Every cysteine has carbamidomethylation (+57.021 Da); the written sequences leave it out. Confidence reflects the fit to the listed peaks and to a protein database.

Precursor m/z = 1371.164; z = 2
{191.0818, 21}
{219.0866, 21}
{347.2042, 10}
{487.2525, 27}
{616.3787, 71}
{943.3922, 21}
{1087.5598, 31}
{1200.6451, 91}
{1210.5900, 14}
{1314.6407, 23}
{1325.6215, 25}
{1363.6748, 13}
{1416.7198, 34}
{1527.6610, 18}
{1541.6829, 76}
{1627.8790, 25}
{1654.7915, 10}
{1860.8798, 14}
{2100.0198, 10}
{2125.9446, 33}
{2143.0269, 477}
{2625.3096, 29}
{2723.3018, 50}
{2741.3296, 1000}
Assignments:
2741.3296 → parent
2143.0269 → y(19)
1200.6451 → y(11)
1541.6829 → b(14)
616.3787 → y(6)
1416.7198 → y(13)
2125.9446 → b(19)
1087.5598 → y(10)
1325.6215 → b(12)
1210.5900 → b(11)
1654.7915 → b(15)
347.2042 → y(3)
Candidate sequences:
  DVAVVDGPWRDDTDIPCVDAVVTAR | 90%
PTMs: only the fixed ones
Formula: C117H185N33O41S
Monoisotopic mass: 2740.3126 Da
Bonds covered: 7 of 24
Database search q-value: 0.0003
Protein match: Purine nucleoside phosphorylase (yfiH, A0ABY3Z9S5)
Location: 76-100

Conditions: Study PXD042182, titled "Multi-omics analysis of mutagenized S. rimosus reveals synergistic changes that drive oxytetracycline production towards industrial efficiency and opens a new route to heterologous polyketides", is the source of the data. Derived from Streptomyces rimosus subsp. rimosus. Experimental condition: material: cells. Proteins were digested with trypsin. Instrument used: Q Exactive HF. Fragment m/z values are singly charged equivalents where a charge could be assigned, and as recorded otherwise.